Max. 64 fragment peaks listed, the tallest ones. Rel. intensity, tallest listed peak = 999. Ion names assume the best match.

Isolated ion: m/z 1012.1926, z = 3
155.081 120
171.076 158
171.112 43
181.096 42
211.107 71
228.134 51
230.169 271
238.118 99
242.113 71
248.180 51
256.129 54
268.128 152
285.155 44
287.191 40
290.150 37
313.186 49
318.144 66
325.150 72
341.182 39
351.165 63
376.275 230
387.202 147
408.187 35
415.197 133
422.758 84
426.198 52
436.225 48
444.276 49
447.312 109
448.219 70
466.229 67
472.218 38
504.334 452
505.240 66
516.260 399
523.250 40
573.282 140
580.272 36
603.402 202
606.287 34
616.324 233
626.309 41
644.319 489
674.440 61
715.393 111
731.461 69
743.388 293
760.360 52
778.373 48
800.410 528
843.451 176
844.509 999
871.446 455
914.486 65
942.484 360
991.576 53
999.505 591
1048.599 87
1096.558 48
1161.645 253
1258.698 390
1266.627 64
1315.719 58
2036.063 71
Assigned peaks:
844.509,y7
999.505,b10
800.410,b7
644.319,b5
871.446,b8
504.334,y3
516.260,b3
1258.698,y11
942.484,b9
743.388,b6
230.169,tag ion
1161.645,y10
616.324,a5
376.275,y1
603.402,y4
843.451,a8
171.076,int. P(+15.99)G
268.128,int. GPP(+15.99)
573.282,b4
415.197,int. PP(+15.99)GF
155.081,int. GP
715.393,a6
447.312,y2
238.118,int. GPT-H2O
1048.599,y9
422.758,y7 2+
325.150,int. GPP(+15.99)G
242.113,int. P(+15.99)GA
2036.063,y20
211.107,int. PP(+15.99)
731.461,y6
466.229,int. PP(+15.99)GPT
318.144,int. P(+15.99)GF
914.486,a9
1266.627,b13
674.440,y5
1315.719,y12
256.129,int. GPT
991.576,y8
426.198,int. P(+15.99)GPTG
228.134,int. GAV
1096.558,b11
285.155,int. GAVG
171.112,int. AV
626.309,b5-H2O
523.250,int. PP(+15.99)GPTG
287.191,b1
341.182,int. P(+15.99)GAV
Assignment: (+229.16)-GNDGAVGAAGPP(+15.99)GPTGPTGPP(+15.99)GFP(+15.99)GAVGAK(+229.16), more likely than not
Neutral mass: 3033.556 Da

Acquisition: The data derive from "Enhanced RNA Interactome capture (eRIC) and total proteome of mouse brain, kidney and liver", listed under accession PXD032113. The material is from Mus musculus. Experimental condition: strain: C57BL/6J; genotype: wild type. Enzyme used for proteolysis: trypsin. The experiment used Orbitrap Fusion Lumos as its mass spectrometer.